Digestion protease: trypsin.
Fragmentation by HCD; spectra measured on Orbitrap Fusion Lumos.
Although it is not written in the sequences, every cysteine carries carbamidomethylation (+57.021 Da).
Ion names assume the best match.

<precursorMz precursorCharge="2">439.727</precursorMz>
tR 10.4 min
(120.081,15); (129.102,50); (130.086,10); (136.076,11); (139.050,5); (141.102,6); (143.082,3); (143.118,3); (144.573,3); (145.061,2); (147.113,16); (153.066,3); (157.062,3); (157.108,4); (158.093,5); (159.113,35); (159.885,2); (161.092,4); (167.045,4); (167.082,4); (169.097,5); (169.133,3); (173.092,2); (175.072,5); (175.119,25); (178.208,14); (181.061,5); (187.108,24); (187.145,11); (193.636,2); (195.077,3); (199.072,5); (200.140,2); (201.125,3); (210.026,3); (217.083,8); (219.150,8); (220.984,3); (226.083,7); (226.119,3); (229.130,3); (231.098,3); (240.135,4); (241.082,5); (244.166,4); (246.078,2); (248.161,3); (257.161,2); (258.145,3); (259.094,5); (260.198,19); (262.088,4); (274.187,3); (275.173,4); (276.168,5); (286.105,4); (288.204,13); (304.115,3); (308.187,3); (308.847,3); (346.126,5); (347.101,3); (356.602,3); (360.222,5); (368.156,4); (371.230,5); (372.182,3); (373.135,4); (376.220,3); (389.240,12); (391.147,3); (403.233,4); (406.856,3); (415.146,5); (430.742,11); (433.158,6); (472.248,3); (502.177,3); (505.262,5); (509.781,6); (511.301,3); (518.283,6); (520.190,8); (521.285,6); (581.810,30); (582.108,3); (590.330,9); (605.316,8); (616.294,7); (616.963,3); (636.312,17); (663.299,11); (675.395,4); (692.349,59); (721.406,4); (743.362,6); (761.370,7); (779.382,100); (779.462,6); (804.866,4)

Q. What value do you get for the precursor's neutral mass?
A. In daltons, 877.439, from (m/z − 1.00728) × 2.

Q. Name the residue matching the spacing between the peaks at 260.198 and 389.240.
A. With a residue mass of 129.043, glutamate (E) matches the gap of 129.042.

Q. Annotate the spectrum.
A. y1+ +K = 147.113, y2+ +L = 260.198, y3+ +E = 389.240, y4+ +E = 518.283, y5+ +S = 605.316, y6+ +S = 692.349, y7+ +S = 779.382, b2+ +VS = 187.108, y1-H2O+ = 129.102, y1-NH3+ = 130.086, y3-H2O+ = 371.230, y7-H2O+ = 761.370, b2-H2O+ = 169.097, a2+ = 159.113, int. SSE-H2O = 286.105, int. SSE = 304.115, int. SEE = 346.126, int. SSSE = 391.147, int. SSEE = 433.158

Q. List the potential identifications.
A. VSSSEELK, almost certain, 99%

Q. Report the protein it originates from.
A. E3 ISG15--protein ligase HERC5 (HERC5, Q9UII4), residues 344 to 351.